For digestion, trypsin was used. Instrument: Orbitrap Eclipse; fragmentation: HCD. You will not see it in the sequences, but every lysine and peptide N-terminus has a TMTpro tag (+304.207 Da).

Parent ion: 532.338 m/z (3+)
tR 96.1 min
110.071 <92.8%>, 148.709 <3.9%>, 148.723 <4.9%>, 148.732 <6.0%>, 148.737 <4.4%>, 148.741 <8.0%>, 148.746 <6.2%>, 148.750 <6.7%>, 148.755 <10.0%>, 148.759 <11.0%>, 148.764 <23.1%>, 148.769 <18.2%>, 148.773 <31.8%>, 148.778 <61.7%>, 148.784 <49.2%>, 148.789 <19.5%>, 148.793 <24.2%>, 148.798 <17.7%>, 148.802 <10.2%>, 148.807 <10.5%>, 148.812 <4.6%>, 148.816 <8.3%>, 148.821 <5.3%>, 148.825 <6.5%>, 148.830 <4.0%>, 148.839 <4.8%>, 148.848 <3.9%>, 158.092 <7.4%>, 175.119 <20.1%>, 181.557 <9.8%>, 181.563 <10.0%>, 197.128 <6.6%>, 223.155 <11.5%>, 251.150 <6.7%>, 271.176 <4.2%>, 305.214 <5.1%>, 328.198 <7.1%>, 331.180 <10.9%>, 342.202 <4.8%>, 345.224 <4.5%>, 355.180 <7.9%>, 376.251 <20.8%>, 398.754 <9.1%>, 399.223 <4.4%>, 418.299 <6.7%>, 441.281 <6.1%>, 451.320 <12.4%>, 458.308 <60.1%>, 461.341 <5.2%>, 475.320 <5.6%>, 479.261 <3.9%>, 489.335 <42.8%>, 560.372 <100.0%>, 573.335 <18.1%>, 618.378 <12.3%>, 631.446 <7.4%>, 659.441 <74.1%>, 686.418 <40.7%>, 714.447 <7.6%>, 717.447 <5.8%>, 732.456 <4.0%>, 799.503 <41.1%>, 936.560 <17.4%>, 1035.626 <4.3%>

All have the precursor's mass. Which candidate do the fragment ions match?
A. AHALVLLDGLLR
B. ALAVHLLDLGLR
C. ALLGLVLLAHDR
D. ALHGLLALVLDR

B fits best.

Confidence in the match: near certain
What each peak is:
* 560.372 = b3
* 110.071 = imm(H)
* 659.441 = b4
* 458.308 = y4
* 489.335 = b2
* 799.503 = y7
* 686.418 = y6
* 376.251 = b1
* 175.119 = y1
* 573.335 = y5
* 936.560 = y8
* 223.155 = internal HL-CO
* 398.754 = b5²⁺
* 631.446 = a4
* 158.092 = y1-NH3
* 328.198 = y3-NH3
* 251.150 = internal HL
* 441.281 = y4-NH3
* 461.341 = a2
* 305.214 = tag ion
* 342.202 = internal LLD
* 345.224 = y3
* 399.223 = internal LDLG
* 1035.626 = y9
* 271.176 = y2-NH3
* 479.261 = internal HLLD